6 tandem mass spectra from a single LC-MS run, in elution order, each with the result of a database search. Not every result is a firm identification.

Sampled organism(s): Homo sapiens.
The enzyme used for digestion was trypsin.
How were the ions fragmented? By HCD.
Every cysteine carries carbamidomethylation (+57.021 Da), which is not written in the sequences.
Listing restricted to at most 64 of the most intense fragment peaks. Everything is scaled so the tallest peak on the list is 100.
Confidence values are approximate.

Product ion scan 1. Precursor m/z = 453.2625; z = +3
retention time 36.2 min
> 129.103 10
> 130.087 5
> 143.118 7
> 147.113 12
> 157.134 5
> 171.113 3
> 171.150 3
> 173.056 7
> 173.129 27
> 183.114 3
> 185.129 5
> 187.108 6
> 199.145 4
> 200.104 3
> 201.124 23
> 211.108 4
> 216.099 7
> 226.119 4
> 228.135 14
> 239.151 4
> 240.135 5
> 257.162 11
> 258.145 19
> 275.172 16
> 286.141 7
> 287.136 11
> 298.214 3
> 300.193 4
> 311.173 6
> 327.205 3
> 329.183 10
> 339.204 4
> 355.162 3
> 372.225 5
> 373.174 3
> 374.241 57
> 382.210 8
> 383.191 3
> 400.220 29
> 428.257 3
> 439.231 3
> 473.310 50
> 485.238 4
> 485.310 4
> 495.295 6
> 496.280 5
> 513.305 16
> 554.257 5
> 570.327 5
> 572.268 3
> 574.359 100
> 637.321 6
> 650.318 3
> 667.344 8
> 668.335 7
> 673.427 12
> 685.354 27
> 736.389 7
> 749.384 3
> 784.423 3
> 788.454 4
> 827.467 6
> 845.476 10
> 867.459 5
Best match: LSQALGN(deam)VTVVQK
Posterior probability: 99%
Fragment annotation:
574.359,y5
374.241,y3
473.310,y4
400.220,b4
173.129,a2
685.354,b7
201.124,b2
258.145,y2-NH3
513.305,b5
275.172,y2
228.135,VQ internal
147.113,y1
673.427,y6
257.162,y2-H2O
287.136,SQA internal
129.103,y1-H2O
329.183,b3
845.476,y8
667.344,b7-H2O
382.210,b4-H2O
173.056,GN(deam) internal
143.118,LG-CO internal
286.141,LGN(deam) internal
216.099,SQ internal
311.173,b3-H2O
495.295,b5-H2O
827.467,y8-H2O
130.087,y1-NH3
496.280,b5-NH3
372.225,a4
157.134,AL-CO internal
185.129,AL internal
867.459,b9-H2O
570.327,b6
300.193,VTV internal
485.310,a5
788.454,y7
199.145,VV internal
183.114,b2-H2O
327.205,VVQ internal
171.113,LG internal
200.104,QA internal
784.423,b8
383.191,b4-NH3
373.174,GN(deam)VT internal
171.150,VV-CO internal

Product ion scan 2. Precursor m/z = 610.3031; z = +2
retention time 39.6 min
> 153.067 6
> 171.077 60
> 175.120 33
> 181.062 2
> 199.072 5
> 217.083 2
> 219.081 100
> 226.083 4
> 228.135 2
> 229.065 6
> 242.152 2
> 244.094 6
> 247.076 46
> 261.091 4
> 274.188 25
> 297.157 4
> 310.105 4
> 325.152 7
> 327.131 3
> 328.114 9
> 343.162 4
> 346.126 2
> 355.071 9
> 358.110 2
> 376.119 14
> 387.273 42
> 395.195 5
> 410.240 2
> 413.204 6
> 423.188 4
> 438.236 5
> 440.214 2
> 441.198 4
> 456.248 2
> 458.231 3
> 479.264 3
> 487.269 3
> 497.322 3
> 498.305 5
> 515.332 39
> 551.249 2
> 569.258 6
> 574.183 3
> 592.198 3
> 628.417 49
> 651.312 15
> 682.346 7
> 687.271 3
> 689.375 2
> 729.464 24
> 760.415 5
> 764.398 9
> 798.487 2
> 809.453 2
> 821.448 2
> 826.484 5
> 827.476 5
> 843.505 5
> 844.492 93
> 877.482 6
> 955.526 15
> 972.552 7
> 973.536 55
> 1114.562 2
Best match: DMEN(deam)TLQLVR
Posterior probability: 99%
Fragment annotation:
219.081,a2
844.492,y7
973.536,y8
628.417,y5
247.076,b2
387.273,y3
515.332,y4
175.120,y1
274.188,y2
729.464,y6
955.526,y8-H2O
376.119,b3
328.114,EN(deam)T-H2O internal
229.065,b2-H2O
199.072,N(deam)T-H2O internal
826.484,y7-H2O
498.305,y4-NH3
261.091,ME internal
592.198,b5
487.269,y8 2+
497.322,y4-H2O
574.183,b5-H2O
687.271,b6-H2O
242.152,LQ internal
358.110,b3-H2O
346.126,EN(deam)T internal
217.083,N(deam)T internal

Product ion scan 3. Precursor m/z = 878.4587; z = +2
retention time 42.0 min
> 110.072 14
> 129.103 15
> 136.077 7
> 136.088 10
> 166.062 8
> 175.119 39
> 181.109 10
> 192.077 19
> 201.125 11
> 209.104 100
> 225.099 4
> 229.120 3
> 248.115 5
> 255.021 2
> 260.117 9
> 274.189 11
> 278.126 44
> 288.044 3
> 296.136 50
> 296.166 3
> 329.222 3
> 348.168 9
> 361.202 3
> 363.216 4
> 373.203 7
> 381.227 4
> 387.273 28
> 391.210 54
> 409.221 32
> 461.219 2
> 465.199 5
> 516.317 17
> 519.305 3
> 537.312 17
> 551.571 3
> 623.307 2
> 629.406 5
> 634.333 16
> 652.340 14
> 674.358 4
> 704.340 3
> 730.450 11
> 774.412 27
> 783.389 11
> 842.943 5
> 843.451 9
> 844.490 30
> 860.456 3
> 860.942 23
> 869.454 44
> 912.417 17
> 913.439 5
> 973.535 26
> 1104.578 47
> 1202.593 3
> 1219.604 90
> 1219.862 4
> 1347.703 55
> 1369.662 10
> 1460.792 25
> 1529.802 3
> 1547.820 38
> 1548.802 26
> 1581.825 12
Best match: AHSIKDMENTLQ(deam)LVR
Posterior probability: 99%
Fragment annotation:
209.104,b2
1219.604,y10
1347.703,y11
391.210,b4-H2O
296.136,b3
1104.578,y9
869.454,precursor-H2O 2+
278.126,b3-H2O
175.119,y1
1547.820,y13
409.221,b4
844.490,y7
387.273,y3
774.412,y13 2+
973.535,y8
1460.792,y12
537.312,b5
912.417,b8
516.317,y4
634.333,b6-H2O
652.340,b6
110.072,imm. H
783.389,b7
274.189,y2
201.125,SI internal
730.450,y6
1369.662,b12
181.109,a2
843.451,y14 2+ isotope
629.406,y5
842.943,y14 2+
381.227,a4
225.099,HS internal
674.358,y11 2+
1529.802,y13-H2O
329.222,SIK internal
519.305,b5-H2O
1202.593,y10-NH3

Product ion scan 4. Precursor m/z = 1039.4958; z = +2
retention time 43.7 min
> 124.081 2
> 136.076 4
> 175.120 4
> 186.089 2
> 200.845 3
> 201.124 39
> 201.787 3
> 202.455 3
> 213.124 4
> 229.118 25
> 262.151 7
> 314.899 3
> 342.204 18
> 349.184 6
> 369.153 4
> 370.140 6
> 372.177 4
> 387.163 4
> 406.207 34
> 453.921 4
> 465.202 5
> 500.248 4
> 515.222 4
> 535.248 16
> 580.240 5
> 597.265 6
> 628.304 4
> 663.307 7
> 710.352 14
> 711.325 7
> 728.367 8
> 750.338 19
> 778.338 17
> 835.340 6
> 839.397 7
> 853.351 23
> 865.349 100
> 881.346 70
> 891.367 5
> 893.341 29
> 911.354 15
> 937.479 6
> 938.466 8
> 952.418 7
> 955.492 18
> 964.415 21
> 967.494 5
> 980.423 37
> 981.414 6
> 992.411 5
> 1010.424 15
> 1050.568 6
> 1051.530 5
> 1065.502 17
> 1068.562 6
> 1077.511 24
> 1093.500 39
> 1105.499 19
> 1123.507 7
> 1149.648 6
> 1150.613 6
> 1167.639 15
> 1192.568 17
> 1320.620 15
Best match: DILSNGQQVLVCSQ(deam)EGSSR
Posterior probability: 99%
Fragment annotation:
201.124,a2
406.207,y4
893.341,y8-H2O
229.118,b2
1105.499,y10-H2O
955.492,b9
342.204,b3
535.248,y5
911.354,y8
1010.424,y9
1167.639,b11
710.352,b7-H2O
938.466,b9-NH3
1123.507,y10
839.397,b8-NH3
262.151,y2
1150.613,b11-NH3
349.184,y3
1068.562,b10
1050.568,b10-H2O
937.479,b9-H2O
992.411,y9-H2O
387.163,SNGQ internal
175.120,y1
186.089,GQ internal

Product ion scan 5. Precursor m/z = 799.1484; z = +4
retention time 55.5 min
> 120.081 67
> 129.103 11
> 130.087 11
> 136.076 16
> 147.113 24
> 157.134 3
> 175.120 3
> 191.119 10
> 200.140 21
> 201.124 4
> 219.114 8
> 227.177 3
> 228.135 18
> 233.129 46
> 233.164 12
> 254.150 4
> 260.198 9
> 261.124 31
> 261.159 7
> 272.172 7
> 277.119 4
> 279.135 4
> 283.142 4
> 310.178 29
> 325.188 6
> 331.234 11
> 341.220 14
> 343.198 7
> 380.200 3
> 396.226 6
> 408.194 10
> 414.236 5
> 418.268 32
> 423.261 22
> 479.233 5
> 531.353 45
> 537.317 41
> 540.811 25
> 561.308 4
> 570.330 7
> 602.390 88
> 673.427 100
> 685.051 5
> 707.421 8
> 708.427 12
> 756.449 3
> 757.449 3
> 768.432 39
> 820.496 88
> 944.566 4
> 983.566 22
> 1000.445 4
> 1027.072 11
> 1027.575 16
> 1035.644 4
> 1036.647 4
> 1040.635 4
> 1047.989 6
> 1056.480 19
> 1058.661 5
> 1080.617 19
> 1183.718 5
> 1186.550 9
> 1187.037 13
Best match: (carb)-HKGQDGRIGVVGGCQEYTGAPYFAAISALK
Posterior probability: 90%
Fragment annotation:
673.427,y7
602.390,y6
820.496,y8
120.081,imm. F
233.129,PY-CO internal
531.353,y5
418.268,y4
261.124,PY internal
540.811,y10 2+
147.113,y1
983.566,y9
1080.617,y10
136.076,imm. Y
130.087,y1-NH3
129.103,y1-H2O
331.234,y3
408.194,PYF internal
191.119,FA-CO internal
260.198,y2
219.114,FA internal
343.198,AAIS internal
479.233,APYF internal
201.124,y4-NH3 2+

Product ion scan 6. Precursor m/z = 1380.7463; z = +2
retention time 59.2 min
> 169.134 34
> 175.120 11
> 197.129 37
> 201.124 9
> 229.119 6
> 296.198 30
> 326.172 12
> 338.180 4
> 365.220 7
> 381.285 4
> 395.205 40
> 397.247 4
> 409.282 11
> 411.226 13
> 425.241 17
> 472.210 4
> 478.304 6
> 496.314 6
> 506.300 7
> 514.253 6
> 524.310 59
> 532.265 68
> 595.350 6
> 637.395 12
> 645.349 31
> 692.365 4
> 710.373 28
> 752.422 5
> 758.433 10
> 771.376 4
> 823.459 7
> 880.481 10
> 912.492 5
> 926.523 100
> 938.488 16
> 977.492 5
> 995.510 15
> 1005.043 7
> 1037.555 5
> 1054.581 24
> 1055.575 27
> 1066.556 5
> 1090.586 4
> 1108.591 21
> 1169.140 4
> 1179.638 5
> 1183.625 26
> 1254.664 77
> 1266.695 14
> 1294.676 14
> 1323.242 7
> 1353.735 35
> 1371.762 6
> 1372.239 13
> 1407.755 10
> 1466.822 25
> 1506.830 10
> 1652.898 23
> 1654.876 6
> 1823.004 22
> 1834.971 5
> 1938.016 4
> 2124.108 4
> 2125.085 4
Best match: DIPVVIDADGLWLVAQ(deam)QPALIHGYR
Posterior probability: 75%
Not ruled out: DIPVVIDADGLWLVAQQ(deam)PALIHGYR - 25%
These differ only in where the modification sits.
Fragment annotation (best match):
926.523,y8
1254.664,y11
532.265,y4
524.310,b5
395.205,y3
197.129,PV internal
1353.735,y12
169.134,PV-CO internal
645.349,y5
296.198,PVV internal
1183.625,y10
1466.822,y13
1054.581,y9
1652.898,y14
1823.004,y16
1108.591,b11
425.241,b4
938.488,b9
995.510,b10
1294.676,b12
1266.695,y23 2+
1372.239,precursor-NH3 2+
637.395,b6
326.172,b3
175.120,y1
409.282,IPVV internal
1407.755,b13
758.433,y6
1506.830,b14
201.124,a2
823.459,b8
1323.242,y24 2+
506.300,b5-H2O
1005.043,y18 2+
229.119,b2
496.314,a5
514.253,y4-H2O
595.350,PVVIDA internal
752.422,b7
1037.555,y9-NH3
977.492,b10-H2O
1834.971,b17
1090.586,b11-H2O
1938.016,y17
397.247,a4
2124.108,y19
338.180,y2